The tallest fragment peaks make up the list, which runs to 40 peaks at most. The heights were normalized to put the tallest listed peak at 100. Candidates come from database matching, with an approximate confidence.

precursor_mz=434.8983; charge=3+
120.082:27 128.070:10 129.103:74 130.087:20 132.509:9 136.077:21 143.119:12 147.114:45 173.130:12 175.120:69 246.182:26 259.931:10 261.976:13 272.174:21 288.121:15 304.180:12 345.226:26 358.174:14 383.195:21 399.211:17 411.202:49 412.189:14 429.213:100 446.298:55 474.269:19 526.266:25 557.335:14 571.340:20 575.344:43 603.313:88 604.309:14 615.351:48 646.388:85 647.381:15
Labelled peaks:
147.114 → y1 +K
246.182 → y2 +V
446.298 → y4 +SL
575.344 → y5 +E
646.388 → y6 +A
358.174 → b3 +DNK
429.213 → b4 +A
526.266 → b5 +P
129.103 → y1-H2O
130.087 → y1-NH3
557.335 → y5-H2O
411.202 → b4-H2O
412.189 → b4-NH3
288.121 → AES internal
Top candidate: DNKAPMAESLVK
Certainty: 0.99
Close rivals: none in contention
PTMs: none
Chemical formula: C55H95N15O19S
Precursor mass error: +6.2 ppm
Explained intensity: 54%
Bonds covered: 8 of 11
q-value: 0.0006
Measured neutral mass: 1301.673 Da
Order not shown by the fragments: D1-K3, S9-L10

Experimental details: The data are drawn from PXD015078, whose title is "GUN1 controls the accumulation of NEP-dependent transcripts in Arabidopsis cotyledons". The sample comes from Arabidopsis thaliana. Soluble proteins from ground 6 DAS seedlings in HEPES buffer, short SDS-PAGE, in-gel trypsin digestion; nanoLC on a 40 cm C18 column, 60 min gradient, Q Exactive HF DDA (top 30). Sample conditions: strain: Col-0; genotype: wild type; material: seedlings (cotyledons); treatment: lincomycin; time: 6 days after sowing; extract: soluble protein fraction. Proteolysis was carried out with trypsin.